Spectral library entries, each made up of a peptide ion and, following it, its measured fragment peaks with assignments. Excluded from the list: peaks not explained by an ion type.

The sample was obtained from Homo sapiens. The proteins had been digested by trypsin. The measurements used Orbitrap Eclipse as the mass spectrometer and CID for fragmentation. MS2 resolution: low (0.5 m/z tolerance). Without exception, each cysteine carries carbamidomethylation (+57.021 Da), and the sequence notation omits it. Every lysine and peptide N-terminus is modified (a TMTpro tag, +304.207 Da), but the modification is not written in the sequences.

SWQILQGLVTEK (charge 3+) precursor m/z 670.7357
mz[451.3]=0.567 y1
mz[452.3]=0.211 y1 M+1
mz[466.9]=0.090 y6-H2O 2+ or b5 2+
mz[559.5]=0.375 b7 2+
mz[580.3]=0.223 y2
mz[581.4]=0.054 y2 M+1
mz[616.0]=1.000 b8 2+
mz[681.4]=0.292 y3
mz[682.4]=0.077 y3 M+1
mz[707.1]=0.170 b10-H2O 2+
mz[716.1]=0.357 b10 2+
mz[771.7]=0.545 b11-H2O 2+
mz[780.3]=0.628 y4 or b11 2+
mz[819.4]=0.031 b4
mz[1060.5]=0.028 b6
How sure: 99%

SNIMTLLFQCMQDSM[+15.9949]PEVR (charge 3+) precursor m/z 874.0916
mz[500.2]=1.000 y4
mz[501.2]=0.130 y4 M+1
mz[539.4]=0.126 b7 2+
mz[613.0]=0.105 b8 2+
mz[619.4]=0.084 b3
mz[647.3]=0.168 y5
mz[734.4]=0.141 y6
mz[750.4]=0.073 b4
mz[757.1]=0.262 b10 2+
mz[772.4]=0.073 y12 2+
mz[822.8]=0.091 b11 2+
mz[832.3]=0.057 y7-NH3
mz[833.5]=0.077 b5-H2O
mz[849.4]=0.102 y7
mz[851.6]=0.090 b5
mz[944.0]=0.227 b13 2+
mz[964.6]=0.288 b6
mz[977.5]=0.075 y8
mz[978.6]=0.181 b14-H2O 2+
mz[987.6]=0.408 b14 2+
mz[1052.1]=0.721 b15-H2O 2+
mz[1061.3]=0.210 b15 2+
mz[1077.6]=0.322 b7
mz[1078.6]=0.101 b7 M+1
mz[1223.7]=0.180 b18 2+
mz[1224.7]=0.191 b8
mz[1268.5]=0.064 y10
mz[1352.7]=0.156 b9
mz[1353.8]=0.117 b9 M+1
How sure: 99%